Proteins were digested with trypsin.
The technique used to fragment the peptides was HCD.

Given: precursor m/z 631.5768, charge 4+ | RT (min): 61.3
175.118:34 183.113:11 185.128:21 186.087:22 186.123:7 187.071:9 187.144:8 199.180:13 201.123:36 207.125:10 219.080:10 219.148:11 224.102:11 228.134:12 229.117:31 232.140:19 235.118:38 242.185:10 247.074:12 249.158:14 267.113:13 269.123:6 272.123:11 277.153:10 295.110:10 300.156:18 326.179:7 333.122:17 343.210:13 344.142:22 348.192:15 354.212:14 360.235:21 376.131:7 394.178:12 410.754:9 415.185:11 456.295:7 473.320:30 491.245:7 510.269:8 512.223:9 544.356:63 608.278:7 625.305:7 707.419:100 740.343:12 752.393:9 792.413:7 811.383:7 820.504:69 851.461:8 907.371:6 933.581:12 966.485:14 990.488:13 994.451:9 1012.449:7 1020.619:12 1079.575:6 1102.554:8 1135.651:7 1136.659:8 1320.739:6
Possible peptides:
  NAM[+15.9949]FVPHYNLNAN[+0.9840]SIIYALKGR, about even, 40%
  NAM[+15.9949]FVPHYNLNAN[+0.9840]SILYALKGR, about even, 40%
  NAM[+15.9949]FVPHYNLN[+0.9840]ANSIIYALKGR, less likely, 10%
Neutral mass: 2522.278 Da
Peak assignments (best match):
mz,ion
175.118,y1
232.140,y2
360.235,y3
473.320,y4
544.356,y5
707.419,y6
354.212,y6²⁺
820.504,y7
410.754,y7²⁺
933.581,y8
1020.619,y9
1135.651,y10
186.087,b2
333.122,b3
343.210,y3-NH3
456.295,y4-NH3
269.123,b3-CH4SO
183.113,internal SI-H2O
185.128,internal AL
186.123,internal KG
187.071,internal AN[+0.9840]
201.123,internal SI
207.125,internal PH-CO
219.080,internal AM[+15.9949]
228.134,internal NL
235.118,internal PH
242.185,internal LK
249.158,internal IY-CO
277.153,internal IY
295.110,internal M[+15.9949]F
348.192,internal IYA
394.178,internal M[+15.9949]FV
512.223,internal PHYN
625.305,internal PHYNL
1136.659,y10+i